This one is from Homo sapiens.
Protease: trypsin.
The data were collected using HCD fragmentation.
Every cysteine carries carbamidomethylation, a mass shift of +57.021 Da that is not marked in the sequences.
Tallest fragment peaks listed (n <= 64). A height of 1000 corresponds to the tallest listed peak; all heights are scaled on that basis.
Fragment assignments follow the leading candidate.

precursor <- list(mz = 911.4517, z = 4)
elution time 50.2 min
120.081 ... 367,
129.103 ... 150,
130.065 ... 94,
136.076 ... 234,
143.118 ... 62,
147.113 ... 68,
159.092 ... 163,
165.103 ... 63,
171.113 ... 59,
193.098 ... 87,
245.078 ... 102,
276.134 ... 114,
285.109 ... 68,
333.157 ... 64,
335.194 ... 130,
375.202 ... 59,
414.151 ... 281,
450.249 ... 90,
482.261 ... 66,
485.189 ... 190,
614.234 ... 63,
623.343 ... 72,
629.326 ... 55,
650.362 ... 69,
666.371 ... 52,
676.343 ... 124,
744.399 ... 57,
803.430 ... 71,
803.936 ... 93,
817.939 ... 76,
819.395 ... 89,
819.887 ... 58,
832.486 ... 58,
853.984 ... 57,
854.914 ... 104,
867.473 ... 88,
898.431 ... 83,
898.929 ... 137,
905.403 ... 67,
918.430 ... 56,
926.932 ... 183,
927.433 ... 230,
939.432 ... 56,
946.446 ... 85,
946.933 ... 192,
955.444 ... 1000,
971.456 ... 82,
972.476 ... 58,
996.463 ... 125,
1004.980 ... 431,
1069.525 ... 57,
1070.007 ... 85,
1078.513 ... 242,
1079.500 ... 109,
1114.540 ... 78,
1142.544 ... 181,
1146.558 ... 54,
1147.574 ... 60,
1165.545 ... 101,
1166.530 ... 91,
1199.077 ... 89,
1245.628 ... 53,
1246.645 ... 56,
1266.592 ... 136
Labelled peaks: {"120.081": "immonium F", "129.103": "y1-H2O", "136.076": "immonium Y", "143.118": "a2", "147.113": "y1", "159.092": "y3-H2O 2+", "171.113": "b2", "245.078": "internal DE", "276.134": "internal GAF", "335.194": "y3", "375.202": "internal GAFV", "482.261": "y4", "629.326": "y5", "744.399": "b14 2+", "817.939": "b15 2+", "819.395": "y15 2+", "854.914": "y16 2+", "867.473": "b16 2+", "898.431": "y17 2+", "898.929": "y17 2+ iso1", "918.430": "y18-NH3 2+", "926.932": "y18 2+", "927.433": "y18 2+ iso1", "946.446": "y19-H2O 2+", "946.933": "y19-NH3 2+", "955.444": "y19 2+", "971.456": "y8", "996.463": "y20-NH3 2+", "1004.980": "y20 2+", "1069.525": "y21-H2O 2+", "1070.007": "y21-NH3 2+", "1078.513": "y21 2+", "1142.544": "y23 2+", "1165.545": "y10", "1199.077": "y24 2+", "1246.645": "b11", "1266.592": "y11"}
Candidate: VADEAEKYKLVLGAFVGGSAGNSLTGHNNNFFSTK (confidence 90%)
Elemental formula: C162H248N44O52; Intensity explained: 71%; Backbone bonds with an ion: 17 of 34; Protein: Ficolin-1 (FCN1, O00602); Position in protein: 225-259; Organism: Homo sapiens; Measured neutral mass: 3641.778 Da; Residues the ladder does not order: V1-A2, D3-V11, G13-A14, G21-L24, G26-H27, S33-T34